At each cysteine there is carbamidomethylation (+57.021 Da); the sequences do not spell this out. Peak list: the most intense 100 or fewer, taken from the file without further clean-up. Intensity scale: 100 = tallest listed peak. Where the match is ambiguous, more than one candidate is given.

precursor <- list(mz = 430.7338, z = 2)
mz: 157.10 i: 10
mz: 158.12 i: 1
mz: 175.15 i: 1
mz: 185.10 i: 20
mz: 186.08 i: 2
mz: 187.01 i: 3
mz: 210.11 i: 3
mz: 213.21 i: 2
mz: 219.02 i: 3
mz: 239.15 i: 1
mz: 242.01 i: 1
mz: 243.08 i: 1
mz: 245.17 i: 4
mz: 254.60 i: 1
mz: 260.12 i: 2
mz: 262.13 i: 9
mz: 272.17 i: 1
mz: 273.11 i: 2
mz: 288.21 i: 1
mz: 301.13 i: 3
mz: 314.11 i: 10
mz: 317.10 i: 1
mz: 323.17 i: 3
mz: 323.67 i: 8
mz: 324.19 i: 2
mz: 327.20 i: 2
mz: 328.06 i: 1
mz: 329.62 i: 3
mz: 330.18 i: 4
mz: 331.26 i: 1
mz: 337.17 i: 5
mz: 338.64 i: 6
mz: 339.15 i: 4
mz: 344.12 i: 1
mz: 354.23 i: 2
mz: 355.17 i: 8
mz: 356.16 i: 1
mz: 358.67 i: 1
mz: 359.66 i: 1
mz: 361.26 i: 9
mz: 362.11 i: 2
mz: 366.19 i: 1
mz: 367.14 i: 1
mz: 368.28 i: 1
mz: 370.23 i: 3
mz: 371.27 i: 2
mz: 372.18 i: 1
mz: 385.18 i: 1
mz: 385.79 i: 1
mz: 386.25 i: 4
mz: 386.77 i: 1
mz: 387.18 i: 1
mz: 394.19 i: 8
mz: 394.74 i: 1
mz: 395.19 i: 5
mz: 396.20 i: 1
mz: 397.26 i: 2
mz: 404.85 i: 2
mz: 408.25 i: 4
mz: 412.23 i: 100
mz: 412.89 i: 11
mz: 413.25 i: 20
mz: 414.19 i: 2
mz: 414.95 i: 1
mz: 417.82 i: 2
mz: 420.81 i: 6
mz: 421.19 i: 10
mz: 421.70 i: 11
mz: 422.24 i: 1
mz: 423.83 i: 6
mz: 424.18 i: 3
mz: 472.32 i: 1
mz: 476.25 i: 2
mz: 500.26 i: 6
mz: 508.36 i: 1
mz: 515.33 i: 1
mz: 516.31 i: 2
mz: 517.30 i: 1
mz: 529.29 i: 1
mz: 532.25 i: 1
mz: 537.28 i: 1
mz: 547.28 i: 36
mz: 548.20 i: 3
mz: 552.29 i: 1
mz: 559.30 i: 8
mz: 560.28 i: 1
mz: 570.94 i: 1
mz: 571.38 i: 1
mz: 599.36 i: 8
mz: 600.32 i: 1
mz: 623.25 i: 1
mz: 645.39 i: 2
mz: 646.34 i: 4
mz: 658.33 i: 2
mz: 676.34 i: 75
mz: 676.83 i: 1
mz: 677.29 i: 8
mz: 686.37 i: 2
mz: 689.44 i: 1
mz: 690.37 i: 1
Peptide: ALEWVSR, near certain
Mods: none
Elemental formula: C39H61N11O11
Monoisotopic mass: 859.4552 Da
Precursor mass error: -2.5 ppm
Explained intensity: 40%
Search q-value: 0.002
Observed mass: 859.453 Da
Ions assigned: 676.34: y5+, 547.28: y4+, 185.10: b2+, 421.70: precursor-H2O++, 157.10: a2+ or y1-H2O+, 314.11: b3+, 361.26: y3+, 262.13: y2+, 599.36: b5+, 338.64: y5++, 500.26: b4+, 245.17: y2-NH3+, 548.20: y4+ M+1, 686.37: b6+, 362.11: y3+ M+1, 600.32: b5+ M+1

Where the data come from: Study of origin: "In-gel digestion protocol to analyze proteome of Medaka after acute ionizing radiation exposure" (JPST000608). The digestion used trypsin. The fragment scans are low resolution (about ±0.5 m/z).